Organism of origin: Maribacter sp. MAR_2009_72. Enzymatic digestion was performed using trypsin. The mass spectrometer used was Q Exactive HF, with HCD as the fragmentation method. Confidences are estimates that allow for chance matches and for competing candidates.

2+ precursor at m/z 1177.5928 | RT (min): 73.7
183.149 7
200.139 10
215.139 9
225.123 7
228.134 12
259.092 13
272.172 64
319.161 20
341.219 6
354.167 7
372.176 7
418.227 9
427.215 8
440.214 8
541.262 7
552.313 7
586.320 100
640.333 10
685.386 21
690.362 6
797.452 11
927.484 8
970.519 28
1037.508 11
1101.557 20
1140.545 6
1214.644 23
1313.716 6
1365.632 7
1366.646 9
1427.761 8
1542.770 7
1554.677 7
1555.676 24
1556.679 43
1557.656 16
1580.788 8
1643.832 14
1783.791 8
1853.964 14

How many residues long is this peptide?
It contains 22 residues.

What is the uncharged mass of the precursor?
(m/z − 1.00728) × 2 = 2353.171 Da.

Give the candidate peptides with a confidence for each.
EIEEPITDNVLMGEVVPAVGDK
Confidence in the match: very high

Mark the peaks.
215.139 [a2], 225.123 [b2-H2O], 228.134 [internal AVG], 259.092 [internal EE], 319.161 [y3], 354.167 [b3-H2O], 372.176 [b3], 418.227 [y4], 440.214 [internal PAVGD], 541.262 [internal PITDN], 586.320 [y6], 640.333 [internal PITDNV], 685.386 [y7], 927.484 [y18++], 970.519 [y10], 1101.557 [y11], 1140.545 [b10], 1214.644 [y12], 1313.716 [y13], 1366.646 [b12-H2O], 1427.761 [y14], 1542.770 [y15], 1643.832 [y16], 1853.964 [y18]

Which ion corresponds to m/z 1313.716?
m/z 1313.716: y13, the last 13 residues (VLMGEVVPAVGDK), charge 1+.

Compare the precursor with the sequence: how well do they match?
Calculation gives m/z 1177.5934, hence an error of -0.5 ppm.